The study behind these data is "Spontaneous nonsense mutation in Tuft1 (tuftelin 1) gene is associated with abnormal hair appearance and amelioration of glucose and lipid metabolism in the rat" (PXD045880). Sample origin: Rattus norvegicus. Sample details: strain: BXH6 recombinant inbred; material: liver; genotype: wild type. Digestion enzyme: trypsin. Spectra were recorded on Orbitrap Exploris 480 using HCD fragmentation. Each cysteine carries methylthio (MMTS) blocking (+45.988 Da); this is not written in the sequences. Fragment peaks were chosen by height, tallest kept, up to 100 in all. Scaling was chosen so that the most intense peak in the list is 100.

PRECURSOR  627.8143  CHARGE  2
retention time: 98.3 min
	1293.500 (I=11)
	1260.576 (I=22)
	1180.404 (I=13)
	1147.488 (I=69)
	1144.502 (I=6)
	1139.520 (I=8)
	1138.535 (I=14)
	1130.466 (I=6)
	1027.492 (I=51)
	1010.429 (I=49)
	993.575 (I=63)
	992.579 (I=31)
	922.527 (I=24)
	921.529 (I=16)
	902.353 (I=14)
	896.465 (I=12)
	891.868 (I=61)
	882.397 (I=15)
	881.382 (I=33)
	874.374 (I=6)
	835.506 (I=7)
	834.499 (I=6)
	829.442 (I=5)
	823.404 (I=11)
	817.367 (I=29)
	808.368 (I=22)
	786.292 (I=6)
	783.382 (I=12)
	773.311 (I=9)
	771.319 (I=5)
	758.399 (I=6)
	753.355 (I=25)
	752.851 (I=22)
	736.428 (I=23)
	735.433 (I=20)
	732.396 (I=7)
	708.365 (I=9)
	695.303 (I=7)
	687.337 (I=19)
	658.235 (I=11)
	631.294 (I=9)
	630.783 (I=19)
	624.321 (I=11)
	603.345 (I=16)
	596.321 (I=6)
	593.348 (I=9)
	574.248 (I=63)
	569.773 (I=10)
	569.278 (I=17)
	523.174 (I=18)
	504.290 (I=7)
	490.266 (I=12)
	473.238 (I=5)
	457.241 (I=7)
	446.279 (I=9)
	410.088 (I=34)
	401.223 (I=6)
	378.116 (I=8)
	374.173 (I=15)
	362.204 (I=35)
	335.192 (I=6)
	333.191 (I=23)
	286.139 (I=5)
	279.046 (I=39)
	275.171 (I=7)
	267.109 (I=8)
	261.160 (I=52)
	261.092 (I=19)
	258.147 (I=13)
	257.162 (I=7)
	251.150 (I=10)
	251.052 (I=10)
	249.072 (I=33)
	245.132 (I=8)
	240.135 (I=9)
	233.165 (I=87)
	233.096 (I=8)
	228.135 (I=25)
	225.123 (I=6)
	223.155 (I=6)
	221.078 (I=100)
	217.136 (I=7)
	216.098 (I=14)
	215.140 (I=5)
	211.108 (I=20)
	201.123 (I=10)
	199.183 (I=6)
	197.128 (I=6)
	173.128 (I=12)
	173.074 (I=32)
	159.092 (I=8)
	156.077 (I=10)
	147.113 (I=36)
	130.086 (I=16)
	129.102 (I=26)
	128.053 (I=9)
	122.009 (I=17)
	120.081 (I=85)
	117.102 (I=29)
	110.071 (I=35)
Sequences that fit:
- VQGFDDFLWK - 0.99
Modifications: none | Calculated mass: 1253.6081 Da | Share of listed intensity explained: 19% | From protein: ATP-binding cassette sub-family G member 8 (Abcg8, P58428) | Precursor neutral mass: 1253.614 Da | Residues the ladder does not order: V1-Q2, G3-F4
Annotated peaks:
| m/z | ion |
|---|---|
| 120.081 | F immonium |
| 1027.492 | y8 |
| 147.113 | y1 |
| 129.102 | y1-H2O |
| 228.135 | b2 |
| 333.191 | y2 |
| 211.108 | b2-NH3 |
| 569.278 | y9-H2O++ |
| 130.086 | y1-NH3 |
| 1138.535 | y9-NH3 |
| 823.404 | y6 |
| 569.773 | y9-NH3++ |
| 593.348 | y4 |
| 446.279 | y3 |
| 708.365 | y5 |
| 159.092 | W immonium |
| 257.162 | a3 |